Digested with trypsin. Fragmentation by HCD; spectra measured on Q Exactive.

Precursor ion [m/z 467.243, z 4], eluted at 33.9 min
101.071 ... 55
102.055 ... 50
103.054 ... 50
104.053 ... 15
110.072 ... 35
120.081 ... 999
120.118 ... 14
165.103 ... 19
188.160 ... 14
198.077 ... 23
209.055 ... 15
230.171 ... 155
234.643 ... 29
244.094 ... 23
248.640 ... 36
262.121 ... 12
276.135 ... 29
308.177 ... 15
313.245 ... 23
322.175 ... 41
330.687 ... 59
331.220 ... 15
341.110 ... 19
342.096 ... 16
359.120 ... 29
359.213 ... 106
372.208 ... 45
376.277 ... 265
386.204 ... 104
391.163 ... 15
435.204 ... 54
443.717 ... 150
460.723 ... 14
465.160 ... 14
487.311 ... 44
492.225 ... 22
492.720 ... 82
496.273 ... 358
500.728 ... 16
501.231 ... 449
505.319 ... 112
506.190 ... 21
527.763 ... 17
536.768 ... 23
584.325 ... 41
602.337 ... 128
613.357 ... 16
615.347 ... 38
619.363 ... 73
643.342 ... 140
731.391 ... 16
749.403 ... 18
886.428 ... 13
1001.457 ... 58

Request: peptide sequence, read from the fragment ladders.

For precursor m/z 467.243 and charge 4+: neutral mass 1864.943 Da.

The y ladder begins at 19.018 (water plus a proton) and is read from the C-terminus:
y1 376.277: +357.259 = K(+229.16)
y2 505.319: +129.042 = E
y3 619.363: +114.044 = N
From: last y ion; to: whole peptide (MH+); difference: 1246.59 = a gap, left open

Reading the b ions from the N-terminus, with a proton (1.007) as the start:
b1 359.213: +358.206 = E with the terminal +229.16
b2 496.273: +137.060 = H
b3 643.342: +147.069 = F
b5 886.428: +243.086 = possibly D + Q, or E + N, or G + W (order not shown)
b6 1001.457: +115.029 = D

Given the precursor mass, the b ion at 1001.457 and the y ion at 619.363 break bonds that are 246.14 apart: possibly F + V (order not shown)

Sequence with mass gaps: [TMT6plex]-EHF<243.086>D<246.14>NEK[TMT6plex].

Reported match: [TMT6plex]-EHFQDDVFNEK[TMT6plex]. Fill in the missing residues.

QD accounts for the 243.086 gap (calc. 243.086).
VF accounts for the 246.14 gap (calc. 246.137).
Peptide mass: 1864.936 Da (calculated).

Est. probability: 99%
Identified fragments:
120.081  immonium F
501.231  b6²⁺
496.273  b2
376.277  y1
230.171  intact tag
443.717  b5²⁺
643.342  b3
602.337  y3-NH3
505.319  y2
359.213  b1
386.204  b4²⁺
492.720  b6-NH3²⁺
619.363  y3
1001.457  b6
101.071  immonium Q
435.204  b5-NH3²⁺
102.055  immonium E
487.311  y2-H2O
322.175  b3²⁺
615.347  a3
248.640  b2²⁺
110.072  immonium H
276.135  int. FQ
359.120  int. QDD
244.094  int. QD
492.225  b6-H2O²⁺
506.190  int. FQDD
749.403  y4-NH3
391.163  int. FQD
331.220  a1
886.428  b5
262.121  int. FN